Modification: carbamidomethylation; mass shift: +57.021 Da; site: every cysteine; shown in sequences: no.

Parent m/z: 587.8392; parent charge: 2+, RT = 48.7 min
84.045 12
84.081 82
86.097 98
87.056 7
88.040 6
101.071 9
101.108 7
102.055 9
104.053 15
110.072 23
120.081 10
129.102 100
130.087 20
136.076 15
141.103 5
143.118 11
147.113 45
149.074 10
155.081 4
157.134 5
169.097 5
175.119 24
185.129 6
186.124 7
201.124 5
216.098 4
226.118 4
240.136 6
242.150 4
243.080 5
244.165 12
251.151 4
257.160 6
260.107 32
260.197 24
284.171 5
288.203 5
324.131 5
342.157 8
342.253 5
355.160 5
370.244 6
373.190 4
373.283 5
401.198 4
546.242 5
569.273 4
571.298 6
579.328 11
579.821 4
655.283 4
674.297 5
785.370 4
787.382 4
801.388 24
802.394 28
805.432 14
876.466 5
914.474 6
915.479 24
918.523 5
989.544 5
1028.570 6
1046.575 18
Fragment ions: 147.11 -> y(1), 260.20 -> y(2), 373.28 -> y(3), 805.43 -> y(7), 918.52 -> y(8), 989.54 -> y(9), 1046.58 -> y(10), 186.12 -> b(2), 257.16 -> b(3), 370.24 -> b(4), 802.39 -> b(8), 915.48 -> b(9), 1028.57 -> b(10), 129.10 -> y(1)-H2O, 130.09 -> y(1)-NH3, 169.10 -> b(2)-NH3, 240.14 -> b(3)-NH3, 785.37 -> b(8)-NH3, 101.11 -> a(1), 342.25 -> a(4), 579.33 -> precursor-NH3++, 242.15 -> internal-GAI, 84.05 -> immonium E-H2O, 84.08 -> immonium K-NH3, 86.10 -> immonium L/I, 102.06 -> immonium E
What it could be: {"KGAISSEEIIK": 0.99}
Calculated monoisotopic mass: 1173.6605 Da
Explained intensity: 64%
Backbone bonds with an ion: 7 of 10
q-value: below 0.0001
Neutral mass: 1173.664 Da
Residues whose order the peaks leave open: S5-E8

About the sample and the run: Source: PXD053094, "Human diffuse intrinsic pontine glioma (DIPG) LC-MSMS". The sample derives from Homo sapiens. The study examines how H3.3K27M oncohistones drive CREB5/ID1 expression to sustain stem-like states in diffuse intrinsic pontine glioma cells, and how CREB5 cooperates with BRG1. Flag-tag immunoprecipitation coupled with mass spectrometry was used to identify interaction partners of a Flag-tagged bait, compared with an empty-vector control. Conditions of this sample: material: anti-Flag immunoprecipitate from whole-cell lysate; extract: Flag affinity pull-down, SDS-PAGE gel bands. Digestion of the proteins employed trypsin. MS/MS on Q Exactive HF, fragmentation by HCD.